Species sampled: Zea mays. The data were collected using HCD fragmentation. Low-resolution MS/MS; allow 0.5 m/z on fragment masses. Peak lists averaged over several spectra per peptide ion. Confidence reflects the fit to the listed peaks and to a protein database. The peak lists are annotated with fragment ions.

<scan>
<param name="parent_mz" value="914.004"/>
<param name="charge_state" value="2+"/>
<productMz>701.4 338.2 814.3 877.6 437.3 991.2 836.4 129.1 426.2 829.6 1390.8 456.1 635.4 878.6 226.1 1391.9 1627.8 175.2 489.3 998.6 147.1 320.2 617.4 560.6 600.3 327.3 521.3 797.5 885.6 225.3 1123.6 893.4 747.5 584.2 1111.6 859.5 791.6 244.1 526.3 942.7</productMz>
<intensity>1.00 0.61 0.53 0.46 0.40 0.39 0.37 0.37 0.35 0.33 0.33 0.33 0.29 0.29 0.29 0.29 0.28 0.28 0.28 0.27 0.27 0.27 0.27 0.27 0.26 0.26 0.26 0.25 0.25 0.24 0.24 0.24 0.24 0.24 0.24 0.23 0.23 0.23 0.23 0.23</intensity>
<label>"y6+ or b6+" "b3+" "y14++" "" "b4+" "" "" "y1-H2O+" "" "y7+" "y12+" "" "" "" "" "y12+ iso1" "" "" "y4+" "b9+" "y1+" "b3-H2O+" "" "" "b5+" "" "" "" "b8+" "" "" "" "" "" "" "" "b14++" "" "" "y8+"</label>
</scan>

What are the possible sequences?
1) LSHVYTAILKPDNEVK | high